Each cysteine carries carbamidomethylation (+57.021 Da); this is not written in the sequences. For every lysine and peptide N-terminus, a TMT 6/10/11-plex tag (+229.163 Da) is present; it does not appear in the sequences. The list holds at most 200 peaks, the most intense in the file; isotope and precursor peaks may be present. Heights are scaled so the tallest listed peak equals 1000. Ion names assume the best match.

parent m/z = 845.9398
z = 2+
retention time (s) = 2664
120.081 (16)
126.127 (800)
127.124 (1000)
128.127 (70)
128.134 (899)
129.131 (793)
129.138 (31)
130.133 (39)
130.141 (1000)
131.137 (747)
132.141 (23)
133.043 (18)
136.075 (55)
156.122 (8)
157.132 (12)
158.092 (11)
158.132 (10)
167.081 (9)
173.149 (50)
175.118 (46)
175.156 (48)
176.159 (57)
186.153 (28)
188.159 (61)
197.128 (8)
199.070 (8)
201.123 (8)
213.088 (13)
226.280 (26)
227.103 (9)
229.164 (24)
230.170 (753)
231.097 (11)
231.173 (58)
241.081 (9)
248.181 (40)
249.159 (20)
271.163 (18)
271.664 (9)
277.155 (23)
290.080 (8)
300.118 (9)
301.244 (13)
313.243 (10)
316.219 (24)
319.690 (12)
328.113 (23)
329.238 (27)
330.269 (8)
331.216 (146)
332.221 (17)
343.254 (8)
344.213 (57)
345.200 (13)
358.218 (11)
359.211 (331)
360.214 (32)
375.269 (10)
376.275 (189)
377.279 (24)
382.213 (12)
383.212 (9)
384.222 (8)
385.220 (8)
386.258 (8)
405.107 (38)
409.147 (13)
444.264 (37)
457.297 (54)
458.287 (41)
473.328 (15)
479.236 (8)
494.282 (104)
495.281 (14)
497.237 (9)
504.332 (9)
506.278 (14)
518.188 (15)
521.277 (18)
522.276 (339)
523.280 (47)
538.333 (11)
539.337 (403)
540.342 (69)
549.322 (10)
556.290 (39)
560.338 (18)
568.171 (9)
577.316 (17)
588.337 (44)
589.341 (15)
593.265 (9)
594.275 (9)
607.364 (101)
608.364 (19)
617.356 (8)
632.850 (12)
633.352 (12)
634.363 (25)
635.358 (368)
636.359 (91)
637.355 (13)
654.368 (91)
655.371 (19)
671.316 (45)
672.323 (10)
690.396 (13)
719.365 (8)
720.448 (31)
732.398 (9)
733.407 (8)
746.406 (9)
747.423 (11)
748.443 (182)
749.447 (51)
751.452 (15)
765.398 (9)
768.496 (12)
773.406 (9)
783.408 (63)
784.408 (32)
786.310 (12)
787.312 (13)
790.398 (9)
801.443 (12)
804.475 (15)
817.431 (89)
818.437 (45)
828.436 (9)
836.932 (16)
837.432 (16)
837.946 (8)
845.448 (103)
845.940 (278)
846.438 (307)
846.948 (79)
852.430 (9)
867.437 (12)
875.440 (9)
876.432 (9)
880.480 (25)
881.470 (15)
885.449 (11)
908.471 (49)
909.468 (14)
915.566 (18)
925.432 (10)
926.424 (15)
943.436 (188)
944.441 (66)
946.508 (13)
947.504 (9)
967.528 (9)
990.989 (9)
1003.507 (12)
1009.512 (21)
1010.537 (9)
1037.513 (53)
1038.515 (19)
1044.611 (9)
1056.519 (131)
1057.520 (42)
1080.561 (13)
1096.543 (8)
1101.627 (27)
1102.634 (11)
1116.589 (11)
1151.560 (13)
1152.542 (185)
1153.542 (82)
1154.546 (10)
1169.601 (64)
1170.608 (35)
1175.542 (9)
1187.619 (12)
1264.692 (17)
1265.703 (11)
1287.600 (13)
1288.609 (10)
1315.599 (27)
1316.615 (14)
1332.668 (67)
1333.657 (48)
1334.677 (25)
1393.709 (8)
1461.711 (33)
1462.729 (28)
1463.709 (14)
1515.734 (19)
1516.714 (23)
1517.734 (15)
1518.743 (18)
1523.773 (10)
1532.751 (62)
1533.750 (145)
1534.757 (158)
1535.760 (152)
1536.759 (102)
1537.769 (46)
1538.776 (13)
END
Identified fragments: 126.127 = reporter ion | 127.124 = reporter ion | 128.127 = reporter ion | 128.134 = reporter ion | 129.131 = reporter ion | 129.138 = reporter ion | 130.133 = reporter ion | 130.141 = reporter ion | 131.137 = reporter ion | 132.141 = reporter ion isotope | 133.043 = imm(C(cam)) | 136.075 = imm(Y) | 230.170 = tag ion | 231.173 = tag ion isotope | 249.159 = internal YL-CO | 277.155 = internal YL | 290.080 = internal CE | 331.216 = a1 | 332.221 = a1 isotope | 359.211 = b1 | 360.214 = b1 isotope | 376.275 = y1 | 377.279 = y1 isotope | 405.107 = internal CED | 494.282 = a2 | 495.281 = a2 isotope | 518.188 = internal ICED | 522.276 = b2 | 523.280 = b2 isotope | 539.337 = y2 | 540.342 = y2 isotope | 568.171 = internal CEDY | 607.364 = a3 | 608.364 = a3 isotope | 635.358 = b3 | 636.359 = b3 isotope | 654.368 = y3 | 655.371 = y3 isotope | 720.448 = a4 | 748.443 = b4 | 749.447 = b4 isotope | 765.398 = y4-H2O | 783.408 = y4 | 784.408 = y4 isotope | 836.932 = parent-H2O++ | 837.432 = parent-H2O++ isotope | 845.940 = parent++ | 846.438 = parent++ isotope | 880.480 = a5 | 908.471 = b5 | 909.468 = b5 isotope | 925.432 = y5-H2O | 943.436 = y5 | 944.441 = y5 isotope | 1037.513 = b6 | 1038.515 = b6 isotope | 1056.519 = y6 | 1057.520 = y6 isotope | 1152.542 = b7 | 1153.542 = b7 isotope | 1154.546 = b7 2nd isotope | 1169.601 = y7 | 1170.608 = y7 isotope | 1315.599 = b8 | 1332.668 = y8
Putative peptide: EYLICEDYK 99%
Elemental formula: C71[13C]8H121N13[15N]2O23S | Theoretical neutral mass: 1689.8690 Da | Error: -2.3 ppm | Matched intensity: 78% | Backbone bonds with an ion: 8 of 8 | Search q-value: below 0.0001 | Protein: Mitotic checkpoint serine/threonine-protein kinase BUB1 beta (BUB1B, O60566) | Protein positions: 771-779 | Species: Homo sapiens | Residues whose order the peaks leave open: none

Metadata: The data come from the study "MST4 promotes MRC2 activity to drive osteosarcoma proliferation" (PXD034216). The sample is from Homo sapiens. The sample: strain: SaOS-2; material: osteosarcoma cells; tmt mix: MST4 overexpression and empty vector control, three replicates each. Digestion enzyme: trypsin. Instrument: Orbitrap Fusion (fragmentation by HCD).